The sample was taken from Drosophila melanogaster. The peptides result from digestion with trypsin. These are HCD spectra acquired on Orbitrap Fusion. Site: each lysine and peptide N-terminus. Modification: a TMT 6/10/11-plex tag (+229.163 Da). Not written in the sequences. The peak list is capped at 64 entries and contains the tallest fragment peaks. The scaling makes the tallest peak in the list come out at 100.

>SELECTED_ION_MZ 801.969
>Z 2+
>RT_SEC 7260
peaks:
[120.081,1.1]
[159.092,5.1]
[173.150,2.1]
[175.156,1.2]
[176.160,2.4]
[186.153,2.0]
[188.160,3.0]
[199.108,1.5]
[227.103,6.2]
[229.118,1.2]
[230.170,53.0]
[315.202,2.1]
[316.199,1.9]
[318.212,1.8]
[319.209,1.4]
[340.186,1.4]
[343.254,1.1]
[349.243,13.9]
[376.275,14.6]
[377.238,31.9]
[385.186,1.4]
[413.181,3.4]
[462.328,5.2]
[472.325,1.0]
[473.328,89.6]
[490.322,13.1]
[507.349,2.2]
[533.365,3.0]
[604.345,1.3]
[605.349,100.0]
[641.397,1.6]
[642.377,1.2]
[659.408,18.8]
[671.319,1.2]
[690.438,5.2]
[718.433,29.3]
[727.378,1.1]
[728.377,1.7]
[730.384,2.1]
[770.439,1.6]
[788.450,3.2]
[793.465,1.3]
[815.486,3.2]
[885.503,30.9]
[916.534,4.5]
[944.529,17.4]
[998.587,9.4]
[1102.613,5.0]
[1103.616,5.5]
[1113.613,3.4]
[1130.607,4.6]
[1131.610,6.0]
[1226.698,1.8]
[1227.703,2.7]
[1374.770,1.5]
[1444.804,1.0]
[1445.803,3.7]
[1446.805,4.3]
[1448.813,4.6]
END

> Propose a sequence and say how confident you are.
FIDLPEWPK
Confidence: confident, 99%

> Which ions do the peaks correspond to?
605.349 [b3] | 473.328 [y2] | 230.170 [intact tag] | 377.238 [b1] | 885.503 [y5] | 718.433 [b4] | 659.408 [y3] | 944.529 [b6] | 376.275 [y1] | 349.243 [a1] | 490.322 [b2] | 998.587 [y6] | 227.103 [int(PE)] | 1131.610 [b7 13C] | 1103.616 [a7 13C] | 690.438 [a4] | 462.328 [a2] | 159.092 [imm. W] | 1102.613 [a7] | 1130.607 [b7] | 916.534 [a6] | 413.181 [int(PEW)] | 1113.613 [y7] | 788.450 [y4] | 815.486 [b5] | 1227.703 [y8 13C] | 1226.698 [y8] | 770.439 [y4-H2O] | 641.397 [y3-H2O] | 199.108 [int(PE-CO)] | 340.186 [int(LPE)] | 229.118 [int(ID)] | 642.377 [y3-NH3] | 120.081 [imm. F]